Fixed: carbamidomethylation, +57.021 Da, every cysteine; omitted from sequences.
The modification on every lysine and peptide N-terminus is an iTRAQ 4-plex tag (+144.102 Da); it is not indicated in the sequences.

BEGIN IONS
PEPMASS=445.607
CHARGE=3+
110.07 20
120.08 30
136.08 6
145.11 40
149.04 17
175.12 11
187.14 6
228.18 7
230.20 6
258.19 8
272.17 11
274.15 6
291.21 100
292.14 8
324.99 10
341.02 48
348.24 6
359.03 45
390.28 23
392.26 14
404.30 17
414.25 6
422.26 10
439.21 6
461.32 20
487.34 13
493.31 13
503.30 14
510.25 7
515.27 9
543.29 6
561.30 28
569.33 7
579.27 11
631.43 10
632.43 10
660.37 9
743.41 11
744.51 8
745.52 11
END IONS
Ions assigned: 291.21 -> y1, 390.28 -> y2, 461.32 -> y3, 561.30 -> b4, 660.37 -> b5, 414.25 -> b3-H2O, 543.29 -> b4-H2O, 743.41 -> b6-H2O, 145.11 -> intact tag
Sequences that fit:
1. VSTEVTLAVK: confident, 99%
Modifications: only the fixed ones | Chemical formula: C54[13C]6H107N13[15N]2O18 | Matched intensity: 38% | Bond coverage: 5 of 9 | From protein: Phosphatidylinositol-3-phosphatase SAC1 (Sacm1l, Q9EP69) | Location: 36-45 | Protein's organism: Mus musculus | Measured neutral mass: 1333.799 Da | Order not shown by the fragments: V1-E4, T6-L7

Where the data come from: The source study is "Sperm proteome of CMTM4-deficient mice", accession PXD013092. Taxon: Mus musculus. Recorded for this sample: material: sperm; itraq mix: Cmtm4 knockout and wild type. Digested with trypsin. These spectra were measured on Q Exactive.